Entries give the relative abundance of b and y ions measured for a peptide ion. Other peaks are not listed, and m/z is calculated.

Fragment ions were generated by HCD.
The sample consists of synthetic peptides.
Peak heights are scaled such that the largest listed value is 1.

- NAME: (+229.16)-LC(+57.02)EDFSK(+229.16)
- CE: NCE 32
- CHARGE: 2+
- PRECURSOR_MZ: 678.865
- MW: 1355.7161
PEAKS
[343.254,0.59] = b1
[376.276,0.27] = y1
[463.308,0.26] = y2
[503.285,0.20] = b2
[610.376,1.00] = y3
[632.328,0.23] = b3
[725.403,0.29] = y4
[747.354,0.98] = b4
[854.446,0.21] = y5
[894.423,0.12] = b5
[981.455,0.11] = b6
[1014.476,0.45] = y6
$$$$

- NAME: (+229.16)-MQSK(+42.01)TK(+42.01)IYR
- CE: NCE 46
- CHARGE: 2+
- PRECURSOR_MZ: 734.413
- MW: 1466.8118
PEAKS
[175.119,1.00] = y1
[338.182,0.31] = y2
[361.211,0.73] = b1
[451.266,0.08] = y3
[489.269,0.60] = b2
[490.282,0.05] = y7++
[576.301,0.39] = b3
[621.372,0.12] = y4
[722.420,0.12] = y5
[746.407,0.48] = b4
[847.455,0.39] = b5
[892.525,0.07] = y6
[979.557,0.12] = y7
[1017.560,0.07] = b6
[1107.616,0.07] = y8
$$$$

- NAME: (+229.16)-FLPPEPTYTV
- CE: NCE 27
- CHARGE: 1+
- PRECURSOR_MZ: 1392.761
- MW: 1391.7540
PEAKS
[377.239,0.09] = b1
[490.323,0.44] = b2
[580.298,0.05] = y5
[587.375,0.08] = b3
[806.393,0.03] = y7
[813.471,0.30] = b5
[903.446,1.00] = y8
[1011.571,0.03] = b7
[1016.530,0.12] = y9
[1174.635,0.05] = b8
[1275.682,0.04] = b9
$$$$

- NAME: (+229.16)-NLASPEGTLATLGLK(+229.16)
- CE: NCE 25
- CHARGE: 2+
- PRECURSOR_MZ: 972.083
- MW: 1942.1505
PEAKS
[344.213,0.17] = b1
[376.276,0.56] = y1
[457.297,0.45] = b2
[489.360,0.12] = y2
[528.334,0.63] = b3
[546.381,0.34] = y3
[615.366,1.00] = b4
[616.377,0.12] = y10++
[659.465,0.06] = y4
[760.513,0.19] = y5
[831.550,0.18] = y6
[841.462,0.29] = b6
[999.531,0.11] = b8
[1102.703,0.32] = y9
[1183.652,0.18] = b10
[1284.700,0.33] = b11
[1328.799,0.84] = y11
[1397.784,0.18] = b12
[1415.831,0.54] = y12
[1486.868,0.32] = y13
[1567.889,0.17] = b14
[1599.952,0.13] = y14
$$$$

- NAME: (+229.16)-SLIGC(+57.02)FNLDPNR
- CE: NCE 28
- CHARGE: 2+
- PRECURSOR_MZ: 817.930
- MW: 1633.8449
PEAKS
[175.119,0.04] = y1
[317.202,0.03] = b1
[386.215,1.00] = y3
[430.286,0.06] = b2
[501.242,0.01] = y4
[543.370,0.08] = b3
[600.392,0.02] = b4
[760.422,0.02] = b5
[907.491,0.01] = b6
[1021.534,0.01] = b7
[1092.489,0.04] = y9
[1134.618,0.02] = b8
[1205.573,0.02] = y10
[1249.645,0.37] = b9
[1318.657,0.01] = y11
$$$$

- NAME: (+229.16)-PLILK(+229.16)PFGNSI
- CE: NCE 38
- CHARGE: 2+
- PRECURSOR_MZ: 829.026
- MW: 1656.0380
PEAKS
[132.102,0.02] = y1
[219.134,0.03] = y2
[327.223,0.06] = b1
[440.307,0.99] = b2
[512.370,1.00] = b5++
[537.267,0.04] = y5
[553.391,0.95] = b3
[560.897,0.04] = b6++
[634.320,0.42] = y6
[634.431,0.28] = b7++
[662.941,0.19] = b8++
[666.475,0.61] = b4
[719.963,0.40] = b9++
[763.479,0.22] = b10++
[991.577,0.42] = y7
[1023.733,0.17] = b5
[1104.661,0.34] = y8
[1217.745,0.15] = y9
[1330.830,0.05] = y10
$$$$

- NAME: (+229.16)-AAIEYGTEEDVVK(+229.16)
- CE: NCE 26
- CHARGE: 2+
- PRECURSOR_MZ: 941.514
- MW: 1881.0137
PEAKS
[301.207,0.39] = b1
[372.244,0.58] = b2
[376.276,1.00] = y1
[475.344,0.41] = y2
[485.328,0.74] = b3
[574.413,0.99] = y3
[614.371,0.95] = b4
[634.832,0.02] = y9++
[689.440,0.28] = y4
[777.434,0.55] = b5
[818.482,0.28] = y5
[834.456,0.18] = b6
[935.504,0.16] = b7
[947.525,0.18] = y6
[1048.572,0.16] = y7
[1064.546,0.22] = b8
[1105.594,0.62] = y8
[1193.589,0.20] = b9
[1268.657,0.62] = y9
[1308.616,0.77] = b10
[1397.700,0.52] = y10
[1407.684,0.28] = b11
[1506.753,0.41] = b12
[1510.784,0.28] = y11
[1581.821,0.27] = y12
$$$$

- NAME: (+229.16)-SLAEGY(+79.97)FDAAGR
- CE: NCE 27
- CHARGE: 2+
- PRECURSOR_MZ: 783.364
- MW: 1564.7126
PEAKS
[175.119,0.15] = y1
[232.140,0.15] = y2
[303.178,0.08] = y3
[317.202,0.14] = b1
[374.215,1.00] = y4
[430.286,0.20] = b2
[501.323,0.17] = b3
[630.366,0.27] = b4
[636.310,0.04] = y6
[687.387,0.03] = b5
[930.417,0.07] = b6
[936.361,0.13] = y8
[1065.404,0.04] = y9
[1077.486,0.04] = b7
[1136.441,0.12] = y10
[1192.512,0.46] = b8
[1249.525,0.06] = y11
[1263.550,0.09] = b9
[1334.587,0.06] = b10
[1391.608,0.07] = b11
$$$$

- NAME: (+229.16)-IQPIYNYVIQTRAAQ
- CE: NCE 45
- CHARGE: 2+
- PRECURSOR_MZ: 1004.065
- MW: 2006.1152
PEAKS
[147.076,0.11] = y1
[218.114,0.04] = y2
[289.151,0.02] = y3
[343.254,1.00] = b1
[394.225,0.02] = y7++
[445.252,0.06] = y4
[471.313,0.71] = b2
[546.299,0.07] = y5
[568.366,0.07] = b3
[674.358,0.05] = y6
[681.450,0.14] = b4
[787.442,0.06] = y7
[844.513,0.07] = b5
[886.510,0.03] = y8
[958.556,0.14] = b6
[1049.574,0.03] = y9
[1121.619,0.04] = b7
[1163.617,0.03] = y10
[1220.688,0.02] = b8
[1326.680,0.02] = y11
[1439.764,0.01] = y12
[1536.817,0.03] = y13
$$$$

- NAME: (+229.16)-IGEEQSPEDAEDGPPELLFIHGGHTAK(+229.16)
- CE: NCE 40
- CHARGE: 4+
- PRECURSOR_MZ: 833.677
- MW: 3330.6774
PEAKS
[343.213,0.03] = y4++
[343.254,0.30] = b1
[376.276,0.43] = y1
[400.235,0.03] = y6++
[400.276,0.14] = b2
[447.313,0.41] = y2
[468.764,0.32] = y7++
[525.306,0.08] = y8++
[529.318,0.66] = b3
[548.361,0.42] = y3
[550.317,0.14] = y13+++
[582.668,0.04] = y14+++
[598.841,0.11] = y9++
[655.383,0.09] = y10++
[658.361,0.81] = b4
[685.419,0.23] = y4
[711.925,0.05] = y11++
[742.441,0.26] = y5
[776.446,0.04] = y12++
[786.419,0.93] = b5
[799.462,0.80] = y6
[824.972,0.17] = y13++
[873.452,1.00] = b6
[902.009,0.08] = y15++
[936.521,0.77] = y7
[959.523,0.03] = y16++
[1049.605,0.22] = y8
[1059.563,0.07] = y18++
[1099.547,0.10] = b8
[1196.674,0.24] = y9
[1214.574,0.21] = b9
[1285.611,0.05] = b10
[1309.758,0.10] = y10
[1414.654,0.03] = b11
[1422.842,0.05] = y11
[1529.680,0.03] = b12
[1586.702,0.05] = b13
[1648.937,0.06] = y13
$$$$

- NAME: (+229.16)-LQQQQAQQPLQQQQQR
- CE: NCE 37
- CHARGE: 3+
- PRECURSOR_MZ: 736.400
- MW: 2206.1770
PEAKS
[175.119,0.13] = y1
[303.178,0.08] = y2
[343.254,0.22] = b1
[431.236,0.09] = y3
[471.313,0.45] = b2
[513.278,0.07] = y8++
[559.295,0.12] = y4
[599.371,0.38] = b3
[687.353,0.19] = y5
[727.430,0.39] = b4
[815.412,0.23] = y6
[855.489,0.35] = b5
[926.526,0.25] = b6
[928.496,0.13] = y7
[1025.549,1.00] = y8
[1054.584,0.16] = b7
[1153.607,0.15] = y9
[1182.643,0.10] = b8
[1281.666,0.06] = y10
[1352.703,0.03] = y11
$$$$

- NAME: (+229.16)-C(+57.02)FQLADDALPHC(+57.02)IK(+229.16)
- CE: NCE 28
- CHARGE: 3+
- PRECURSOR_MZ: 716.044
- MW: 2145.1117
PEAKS
[376.276,0.11] = y1
[393.728,0.12] = y4++
[442.255,1.00] = y5++
[489.360,0.09] = y2
[498.797,0.05] = y6++
[534.315,0.14] = y7++
[537.269,0.02] = b2
[591.829,0.07] = y8++
[649.390,0.22] = y3
[665.328,0.08] = b3
[749.372,0.05] = b11++
[778.412,0.06] = b4
[786.449,0.07] = y4
[829.387,0.02] = b12++
[849.449,0.02] = b5
[883.502,0.25] = y5
[885.929,0.02] = b13++
[964.476,0.05] = b6
[1079.503,0.08] = b7
[1150.540,0.10] = b8
[1263.624,0.15] = b9
$$$$